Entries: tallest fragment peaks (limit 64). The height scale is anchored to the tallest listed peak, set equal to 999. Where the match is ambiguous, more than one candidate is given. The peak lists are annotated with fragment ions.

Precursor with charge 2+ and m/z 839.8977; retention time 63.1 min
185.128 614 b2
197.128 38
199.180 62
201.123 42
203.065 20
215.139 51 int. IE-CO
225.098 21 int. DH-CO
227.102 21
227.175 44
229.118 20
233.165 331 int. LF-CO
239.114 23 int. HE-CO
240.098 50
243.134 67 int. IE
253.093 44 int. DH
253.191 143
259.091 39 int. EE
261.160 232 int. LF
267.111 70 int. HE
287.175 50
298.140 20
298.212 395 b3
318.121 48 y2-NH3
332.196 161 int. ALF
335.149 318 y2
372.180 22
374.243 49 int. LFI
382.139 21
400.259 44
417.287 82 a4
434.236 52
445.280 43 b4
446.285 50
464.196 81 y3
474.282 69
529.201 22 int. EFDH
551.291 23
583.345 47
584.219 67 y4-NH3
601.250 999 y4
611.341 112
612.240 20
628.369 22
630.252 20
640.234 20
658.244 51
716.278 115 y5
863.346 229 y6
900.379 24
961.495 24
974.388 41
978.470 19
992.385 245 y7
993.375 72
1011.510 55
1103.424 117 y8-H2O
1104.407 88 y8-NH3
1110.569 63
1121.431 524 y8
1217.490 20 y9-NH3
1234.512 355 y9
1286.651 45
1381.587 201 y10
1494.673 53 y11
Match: LALFIEEFDHEC(+57.02)R, probability 99%
Modifications: carbamidomethylation on C12
Calculated mass: 1677.7821 Da
Explained intensity: 80%
Bond coverage: 10 of 12
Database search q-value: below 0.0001
Species: Leishmania mexicana
Stretches of unproven order: L1-A2, C12-R13

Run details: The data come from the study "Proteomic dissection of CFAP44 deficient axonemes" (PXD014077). Species sampled: Leishmania mexicana MHOM/GT/2001/U1103. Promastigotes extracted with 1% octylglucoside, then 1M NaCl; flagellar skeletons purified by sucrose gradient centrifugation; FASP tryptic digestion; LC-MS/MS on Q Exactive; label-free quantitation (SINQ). Sample conditions: strain: MHOM/GT/2001/U1103 Cas9 T7; material: flagellar skeletons (axonemes) of promastigotes; genotype: parental (Cas9 T7); extract: detergent- and salt-insoluble flagellar skeleton fraction. Protein digestion was performed with trypsin. Instrument = Q Exactive; fragmentation = HCD.